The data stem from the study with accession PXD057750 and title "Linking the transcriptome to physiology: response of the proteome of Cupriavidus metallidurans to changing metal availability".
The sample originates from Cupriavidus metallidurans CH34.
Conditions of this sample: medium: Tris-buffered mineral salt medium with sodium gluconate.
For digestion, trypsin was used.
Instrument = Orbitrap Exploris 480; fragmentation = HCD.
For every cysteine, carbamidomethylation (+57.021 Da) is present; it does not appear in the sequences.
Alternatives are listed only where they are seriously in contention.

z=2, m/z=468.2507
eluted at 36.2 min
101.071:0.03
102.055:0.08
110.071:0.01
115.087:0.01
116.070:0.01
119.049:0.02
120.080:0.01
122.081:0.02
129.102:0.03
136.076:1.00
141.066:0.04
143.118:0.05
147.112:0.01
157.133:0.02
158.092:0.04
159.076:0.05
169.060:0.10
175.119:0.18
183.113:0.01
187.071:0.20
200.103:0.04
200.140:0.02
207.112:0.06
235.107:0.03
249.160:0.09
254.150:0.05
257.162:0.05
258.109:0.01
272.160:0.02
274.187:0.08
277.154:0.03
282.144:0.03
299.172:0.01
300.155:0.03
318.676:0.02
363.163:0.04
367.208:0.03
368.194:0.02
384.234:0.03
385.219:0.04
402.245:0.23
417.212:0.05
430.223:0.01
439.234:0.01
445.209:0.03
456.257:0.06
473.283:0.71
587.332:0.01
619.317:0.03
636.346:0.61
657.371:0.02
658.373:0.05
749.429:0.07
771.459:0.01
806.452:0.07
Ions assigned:
* 175.119 = y1 +R
* 274.187 = y2 +V
* 402.245 = y3 +Q
* 473.283 = y4 +A
* 636.346 = y5 +Y
* 318.676 = y5^2
* 749.429 = y6 +L
* 806.452 = y7 +G
* 187.071 = b2 +EG
* 300.155 = b3 +L
* 158.092 = y1-NH3
* 257.162 = y2-NH3
* 384.234 = y3-H2O
* 385.219 = y3-NH3
* 456.257 = y4-NH3
* 619.317 = y5-NH3
* 169.060 = b2-H2O
* 282.144 = b3-H2O
* 445.209 = b4-H2O
* 102.055 = a1
* 159.076 = a2
* 272.160 = a3
* 200.103 = int(AQ)
* 207.112 = int(YA-CO)
* 235.107 = int(YA)
* 249.160 = int(LY-CO)
* 277.154 = int(LY)
* 299.172 = int(AQV)
* 363.163 = int(YAQ)
* 101.071 = imm. Q
* 136.076 = imm. Y
Matches:
#1 EGLYAQVR 99%
Mods: none
Theoretical neutral mass: 934.4872 Da
Precursor mass error: -0.4 ppm
Cleavages seen: 7 of 7
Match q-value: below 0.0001
Species: Cupriavidus metallidurans
Precursor neutral mass: 934.487 Da
Residues the ladder does not order: none